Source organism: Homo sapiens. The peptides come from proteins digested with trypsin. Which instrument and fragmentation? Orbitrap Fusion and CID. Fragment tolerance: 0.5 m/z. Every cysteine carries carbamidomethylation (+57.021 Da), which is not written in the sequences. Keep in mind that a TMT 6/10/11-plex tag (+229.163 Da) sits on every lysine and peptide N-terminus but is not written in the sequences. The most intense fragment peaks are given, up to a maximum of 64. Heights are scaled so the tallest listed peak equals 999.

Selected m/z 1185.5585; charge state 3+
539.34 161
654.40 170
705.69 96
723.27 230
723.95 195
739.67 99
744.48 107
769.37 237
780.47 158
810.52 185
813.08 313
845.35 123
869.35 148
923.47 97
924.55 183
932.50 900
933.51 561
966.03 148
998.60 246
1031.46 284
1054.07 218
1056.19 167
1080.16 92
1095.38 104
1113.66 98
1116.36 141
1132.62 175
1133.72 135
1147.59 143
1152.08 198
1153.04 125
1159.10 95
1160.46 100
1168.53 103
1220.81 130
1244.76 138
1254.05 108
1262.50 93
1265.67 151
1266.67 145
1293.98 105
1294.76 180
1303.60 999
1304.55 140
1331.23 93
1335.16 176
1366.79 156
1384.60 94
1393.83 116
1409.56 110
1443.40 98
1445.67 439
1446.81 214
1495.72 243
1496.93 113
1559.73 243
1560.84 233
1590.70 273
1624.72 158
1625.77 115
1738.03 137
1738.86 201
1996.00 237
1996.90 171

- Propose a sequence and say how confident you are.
  WCSFLDNLTEELEENPESTVYDDYK
Confidence: 99%
Alternatives: none close

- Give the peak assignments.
  - 539.34: y2+
- 654.40: y3+
- 769.37: y4+
- 932.50: y5+
- 1031.46: y6+
- 1132.62: y7+
- 1445.67: y10+
- 1559.73: y11+
- 780.47: y11++
- 845.35: y12++
- 966.03: y14++
- 810.52: b4+
- 923.47: b5+
- 1265.67: b8+
- 1366.79: b9+
- 1495.72: b10+
- 1624.72: b11+
- 813.08: b11++
- 869.35: b12++
- 1996.00: b14+
- 998.60: b14++
- 1168.53: b17++
- 1262.50: b19++
- 1393.83: b21++
- 1590.70: b24++
- 1384.60: b21-H2O++
- 933.51: y5+ 13C
- 1133.72: y7+ 13C
- 1266.67: b8+ 13C
- 1560.84: y11+ 13C
- 1625.77: b11+ 13C
- 1996.90: b14+ 13C

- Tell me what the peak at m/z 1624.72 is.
  The ion at m/z 1624.72 is b11+, corresponding to the first 11 residues (WCSFLDNLTEE), charge 1+.

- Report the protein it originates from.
  Nucleolar protein 10 (NOL10, Q9BSC4), residues 350 to 374.

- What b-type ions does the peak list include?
  b4, b5, b8, b9, b10, b11, b12, b14, b17, b19, b21 and b24.

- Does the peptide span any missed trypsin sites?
  No site was missed.